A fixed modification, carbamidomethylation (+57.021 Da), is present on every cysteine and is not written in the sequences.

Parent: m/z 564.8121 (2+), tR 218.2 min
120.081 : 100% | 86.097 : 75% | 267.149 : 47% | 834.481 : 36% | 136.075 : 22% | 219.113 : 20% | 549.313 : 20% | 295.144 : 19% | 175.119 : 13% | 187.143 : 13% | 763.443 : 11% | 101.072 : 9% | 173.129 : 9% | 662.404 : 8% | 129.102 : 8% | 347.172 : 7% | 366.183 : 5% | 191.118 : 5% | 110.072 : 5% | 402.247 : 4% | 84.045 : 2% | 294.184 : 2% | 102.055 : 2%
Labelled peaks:
- 175.119: y1+
- 402.247: y4+
- 549.313: y5+
- 662.404: y6+
- 763.443: y7+
- 834.481: y8+
- 295.144: b2+
- 366.183: b3+
- 267.149: a2+
- 191.118: internal FA-CO
- 219.113: internal FA
- 86.097: immonium L/I
- 120.081: immonium F
Putative peptide: FFATLFGLGR (99%)
Mods: none | Bond coverage: 6 of 9 | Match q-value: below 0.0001 | Source protein: Ribosome-associated ATPase (rbbA, Q88CH4) | Precursor neutral mass: 1127.610 Da

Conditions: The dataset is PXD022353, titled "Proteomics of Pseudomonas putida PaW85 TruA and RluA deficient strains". The specimen is from Pseudomonas putida KT2440. Digest: trypsin. Run on LTQ Orbitrap XL.